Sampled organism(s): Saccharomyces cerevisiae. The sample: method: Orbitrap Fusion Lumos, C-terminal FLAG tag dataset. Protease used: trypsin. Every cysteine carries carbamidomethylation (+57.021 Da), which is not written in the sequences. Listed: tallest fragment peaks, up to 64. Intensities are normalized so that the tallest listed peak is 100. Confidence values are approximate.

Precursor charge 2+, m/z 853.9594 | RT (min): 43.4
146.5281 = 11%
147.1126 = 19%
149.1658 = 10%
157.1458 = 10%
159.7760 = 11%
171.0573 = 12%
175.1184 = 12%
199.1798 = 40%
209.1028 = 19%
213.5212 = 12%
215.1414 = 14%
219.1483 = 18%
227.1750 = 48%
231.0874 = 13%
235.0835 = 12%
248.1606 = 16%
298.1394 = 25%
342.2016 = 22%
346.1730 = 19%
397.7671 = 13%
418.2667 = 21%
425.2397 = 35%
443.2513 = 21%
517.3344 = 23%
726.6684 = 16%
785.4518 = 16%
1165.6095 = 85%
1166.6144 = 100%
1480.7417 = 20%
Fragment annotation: y(1) +K at 147.11, y(2) +T at 248.16, y(5) +GVL at 517.33, y(11) at 1165.61, y(14) +DTV at 1480.74, b(2) +II at 227.18, b(3) +D at 342.20, b(4) +T at 443.25, b(4)-18 at 425.24, a(2) at 199.18, internal-PFT at 346.17, y(11) M+1 at 1166.61
Proposed peptide: IIDTVPFTSTDGVLTK
Posterior probability: 0.90
Next best: none
Mods: none; Chemical formula: C77H127N17O26; Theoretical neutral mass: 1705.9138 Da; Bond coverage: 7 of 15; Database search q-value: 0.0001; Source protein: Leucine--tRNA ligase, mitochondrial (NAM2, P11325); Taxon: Saccharomyces cerevisiae; Observed mass: 1705.904 Da